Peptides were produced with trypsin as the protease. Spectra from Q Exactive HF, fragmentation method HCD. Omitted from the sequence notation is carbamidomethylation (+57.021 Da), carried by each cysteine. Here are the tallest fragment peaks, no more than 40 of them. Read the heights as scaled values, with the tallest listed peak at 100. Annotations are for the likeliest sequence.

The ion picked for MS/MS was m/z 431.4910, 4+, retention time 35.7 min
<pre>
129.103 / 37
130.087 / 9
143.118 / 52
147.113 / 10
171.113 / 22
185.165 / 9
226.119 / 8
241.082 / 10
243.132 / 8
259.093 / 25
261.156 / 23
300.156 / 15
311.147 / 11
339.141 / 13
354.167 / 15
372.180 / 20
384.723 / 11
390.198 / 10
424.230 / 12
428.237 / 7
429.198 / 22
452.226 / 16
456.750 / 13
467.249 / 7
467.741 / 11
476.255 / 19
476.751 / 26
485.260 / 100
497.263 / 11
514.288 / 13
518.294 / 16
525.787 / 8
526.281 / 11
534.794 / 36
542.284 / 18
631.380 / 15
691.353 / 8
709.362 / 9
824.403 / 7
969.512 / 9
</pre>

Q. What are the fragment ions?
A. [(147.11, "y1 +K"), (261.16, "y2 +N"), (390.20, "y3 +E"), (518.29, "y4 +K"), (631.38, "y5 +L"), (384.72, "y6²⁺ +H"), (428.24, "y7²⁺ +S"), (456.75, "y8²⁺ +G"), (969.51, "y9 +G"), (485.26, "y9²⁺"), (534.79, "y10²⁺ +V"), (171.11, "b2 +GL"), (300.16, "b3 +E"), (429.20, "b4 +E"), (542.28, "b5 +L"), (526.28, "b15³⁺"), (129.10, "y1-H2O"), (130.09, "y1-NH3"), (476.26, "y9-H2O²⁺"), (476.75, "y9-NH3²⁺"), (525.79, "y10-H2O²⁺"), (143.12, "a2"), (514.29, "a5"), (241.08, "internal EE-H2O"), (243.13, "internal LE"), (259.09, "internal EE"), (339.14, "internal GGSH"), (354.17, "internal LEE-H2O"), (372.18, "internal LEE")]

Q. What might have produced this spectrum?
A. GLEELLVGGSHLKENK
Probability correct: 0.99

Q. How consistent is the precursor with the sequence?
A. Against the calculated m/z of 431.4901, the error is +2.1 ppm.